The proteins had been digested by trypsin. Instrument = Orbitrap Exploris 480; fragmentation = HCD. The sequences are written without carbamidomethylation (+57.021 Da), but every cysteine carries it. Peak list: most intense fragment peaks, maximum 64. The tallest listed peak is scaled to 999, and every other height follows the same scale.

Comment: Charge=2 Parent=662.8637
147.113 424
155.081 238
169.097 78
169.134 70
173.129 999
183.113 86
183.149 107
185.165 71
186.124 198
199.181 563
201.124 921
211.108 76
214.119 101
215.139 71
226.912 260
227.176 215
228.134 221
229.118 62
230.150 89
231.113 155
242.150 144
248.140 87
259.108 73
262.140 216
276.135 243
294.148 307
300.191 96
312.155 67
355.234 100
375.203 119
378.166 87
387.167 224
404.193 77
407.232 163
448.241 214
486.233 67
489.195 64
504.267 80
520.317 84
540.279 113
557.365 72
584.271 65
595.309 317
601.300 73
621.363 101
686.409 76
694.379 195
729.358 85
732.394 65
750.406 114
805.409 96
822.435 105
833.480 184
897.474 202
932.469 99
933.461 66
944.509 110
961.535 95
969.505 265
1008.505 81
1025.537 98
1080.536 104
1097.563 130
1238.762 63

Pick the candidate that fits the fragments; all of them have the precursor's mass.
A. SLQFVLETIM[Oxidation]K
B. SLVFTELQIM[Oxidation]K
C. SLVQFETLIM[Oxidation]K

SLVQFETLIM[Oxidation]K, option C.

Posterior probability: 99%
Annotation: 173.129 [a2], 201.124 [b2], 147.113 [y1], 294.148 [y2], 897.474 [y7], 833.480 [y7-CH4SO], 407.232 [y3], 375.203 [VQF internal], 750.406 [y6], 621.363 [y5], 1025.537 [y8], 805.409 [b7], 300.191 [b3], 961.535 [y8-CH4SO], 230.150 [y2-CH4SO], 378.166 [FET internal], 183.113 [b2-H2O], 520.317 [y4], 1008.505 [y8-NH3], 504.267 [y8-H2O 2+], 686.409 [y6-CH4SO], 557.365 [y5-CH4SO], 732.394 [y6-H2O]